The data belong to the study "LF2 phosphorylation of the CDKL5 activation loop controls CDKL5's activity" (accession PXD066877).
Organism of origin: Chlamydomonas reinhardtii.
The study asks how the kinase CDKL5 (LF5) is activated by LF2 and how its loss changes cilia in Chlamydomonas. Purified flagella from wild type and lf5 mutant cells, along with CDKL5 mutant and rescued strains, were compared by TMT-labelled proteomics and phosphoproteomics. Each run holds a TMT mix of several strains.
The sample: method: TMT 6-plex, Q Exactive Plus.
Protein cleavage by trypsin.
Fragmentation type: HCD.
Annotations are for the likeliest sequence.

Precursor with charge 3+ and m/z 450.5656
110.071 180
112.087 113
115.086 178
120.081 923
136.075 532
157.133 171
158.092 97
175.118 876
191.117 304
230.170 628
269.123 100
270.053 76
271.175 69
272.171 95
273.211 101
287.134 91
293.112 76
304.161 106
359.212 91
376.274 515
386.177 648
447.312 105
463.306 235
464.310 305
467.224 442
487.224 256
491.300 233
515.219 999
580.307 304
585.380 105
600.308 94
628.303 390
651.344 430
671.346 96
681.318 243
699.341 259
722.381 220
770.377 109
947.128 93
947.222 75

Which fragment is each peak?
112.087: R-NH3 immonium
136.075: Y immonium
158.092: y1-NH3+
175.118: y1+
287.134: y2-NH3+
293.112: int YE
304.161: y2+
386.177: b3+
467.224: y3+
487.224: a4+
515.219: b4+
580.307: y4+
600.308: a5+
628.303: b5+
651.344: y5+
671.346: a6+
699.341: b6+
722.381: y6+
770.377: b7+

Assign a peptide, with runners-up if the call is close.
1) RNDELAALYER (99%)